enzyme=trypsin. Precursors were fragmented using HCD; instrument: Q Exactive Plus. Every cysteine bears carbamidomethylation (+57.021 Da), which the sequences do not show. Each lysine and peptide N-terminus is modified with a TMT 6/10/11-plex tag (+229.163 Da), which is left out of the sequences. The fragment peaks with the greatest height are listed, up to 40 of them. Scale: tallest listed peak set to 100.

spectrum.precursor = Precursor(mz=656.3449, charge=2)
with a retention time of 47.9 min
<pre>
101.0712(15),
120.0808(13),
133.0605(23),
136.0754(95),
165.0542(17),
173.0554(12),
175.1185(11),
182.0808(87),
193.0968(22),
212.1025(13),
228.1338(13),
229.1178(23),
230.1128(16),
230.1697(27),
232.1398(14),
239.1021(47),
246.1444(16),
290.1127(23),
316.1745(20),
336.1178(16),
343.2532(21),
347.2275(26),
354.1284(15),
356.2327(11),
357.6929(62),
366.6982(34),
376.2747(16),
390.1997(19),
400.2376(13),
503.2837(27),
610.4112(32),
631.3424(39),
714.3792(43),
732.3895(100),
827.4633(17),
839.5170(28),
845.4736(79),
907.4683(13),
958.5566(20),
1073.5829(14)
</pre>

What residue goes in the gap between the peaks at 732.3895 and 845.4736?
Subtraction gives 113.0841, which matches the residue mass of leucine or isoleucine (L/I) (113.0841).

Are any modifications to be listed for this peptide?
No modification to report.

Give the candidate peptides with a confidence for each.
#1 CIQTLIDGY | 0.99

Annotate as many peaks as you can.
m/z 182.0808: y1
m/z 239.1021: y2
m/z 354.1284: y3
m/z 390.1997: b1
m/z 503.2837: b2
m/z 631.3424: b3
m/z 732.3895: b4
m/z 845.4736: b5
m/z 958.5566: b6
m/z 1073.5829: b7
m/z 336.1178: y3-H2O
m/z 714.3792: b4-H2O
m/z 827.4633: b5-H2O
m/z 173.0554: int DG
m/z 212.1025: int QT-H2O
m/z 229.1178: int ID
m/z 230.1128: int QT
m/z 101.0712: Imm-Q
m/z 136.0754: Imm-Y
m/z 230.1697: cleaved tag

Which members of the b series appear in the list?
b1, b2, b3, b4, b5, b6 and b7.

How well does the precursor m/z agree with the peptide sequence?
Calculation gives m/z 656.3444, hence an error of +0.7 ppm.

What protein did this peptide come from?
sulfate adenylyltransferase (sat, A0A6P1ZKR7), residues 253 to 261.